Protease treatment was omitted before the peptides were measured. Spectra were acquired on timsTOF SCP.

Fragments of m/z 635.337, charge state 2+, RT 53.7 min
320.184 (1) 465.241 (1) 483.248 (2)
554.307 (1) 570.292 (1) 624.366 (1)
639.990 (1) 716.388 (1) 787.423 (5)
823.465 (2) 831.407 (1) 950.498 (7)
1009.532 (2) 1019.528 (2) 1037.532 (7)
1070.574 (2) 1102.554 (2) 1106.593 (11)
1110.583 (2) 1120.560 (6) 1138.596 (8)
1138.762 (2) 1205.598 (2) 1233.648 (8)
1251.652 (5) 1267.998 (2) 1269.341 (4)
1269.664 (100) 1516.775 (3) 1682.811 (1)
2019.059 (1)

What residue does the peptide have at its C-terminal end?
Leucine or isoleucine, written L/I.

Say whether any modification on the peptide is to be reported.
Modifications to report: none.

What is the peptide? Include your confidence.
YPWRLAYSTL [0.99]

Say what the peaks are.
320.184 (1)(y3) 465.241 (1)(y4-H2O) 483.248 (2)(y4)
554.307 (1)(?) 570.292 (1)(?) 624.366 (1)(PWRLA internal)
639.990 (1)(?) 716.388 (1)(b5) 787.423 (5)(b6)
823.465 (2)(y7) 831.407 (1)(?) 950.498 (7)(b7)
1009.532 (2)(y8) 1019.528 (2)(b8-H2O) 1037.532 (7)(b8)
1070.574 (2)(?) 1102.554 (2)(?) 1106.593 (11)(y9)
1110.583 (2)(a9) 1120.560 (6)(b9-H2O) 1138.596 (8)(b9)
1138.762 (2)(?) 1205.598 (2)(?) 1233.648 (8)(?)
1251.652 (5)(?) 1267.998 (2)(?) 1269.341 (4)(?)
1269.664 (100)(precursor) 1516.775 (3)(?) 1682.811 (1)(?)
2019.059 (1)(?)